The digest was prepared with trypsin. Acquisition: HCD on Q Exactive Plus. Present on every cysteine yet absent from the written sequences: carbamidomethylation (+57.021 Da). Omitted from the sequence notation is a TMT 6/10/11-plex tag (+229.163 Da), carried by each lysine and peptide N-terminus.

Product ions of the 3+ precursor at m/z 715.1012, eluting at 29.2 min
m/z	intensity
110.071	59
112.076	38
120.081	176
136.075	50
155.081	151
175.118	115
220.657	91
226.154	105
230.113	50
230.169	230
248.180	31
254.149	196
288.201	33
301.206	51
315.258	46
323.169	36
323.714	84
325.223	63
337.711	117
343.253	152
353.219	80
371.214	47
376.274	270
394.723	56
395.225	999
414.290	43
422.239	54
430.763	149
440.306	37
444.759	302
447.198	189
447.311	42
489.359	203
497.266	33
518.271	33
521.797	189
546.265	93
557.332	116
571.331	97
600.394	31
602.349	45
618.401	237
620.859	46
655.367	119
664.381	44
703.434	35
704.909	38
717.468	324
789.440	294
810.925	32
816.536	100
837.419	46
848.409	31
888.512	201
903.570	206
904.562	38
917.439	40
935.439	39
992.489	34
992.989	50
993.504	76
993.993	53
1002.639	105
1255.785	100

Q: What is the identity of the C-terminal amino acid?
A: K (lysine).

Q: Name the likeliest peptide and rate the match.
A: LPPHDVPGVVSVVELK, probability 99%

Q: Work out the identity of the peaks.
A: {"y1": 376.274, "y2": 489.359, "y3": 618.401, "y4": 717.468, "y5": 816.536, "y6": 903.570, "y7": 1002.639, "y10": 1255.785, "b1": 343.253, "b2": 440.306, "b4++": 337.711, "b5": 789.440, "b5++": 395.225, "b6": 888.512, "b6++": 444.759, "b8++": 521.797, "b9++": 571.331, "b10++": 620.859, "b11++": 664.381, "y3-H2O": 600.394, "b12-H2O++": 704.909, "a1": 315.258, "internal-PG": 155.081, "internal-VPG": 254.149, "internal-VPGV": 353.219, "internal-PPHD": 447.198, "internal-PPHDV": 546.265, "imm(H)": 110.071, "tag ion": 230.169}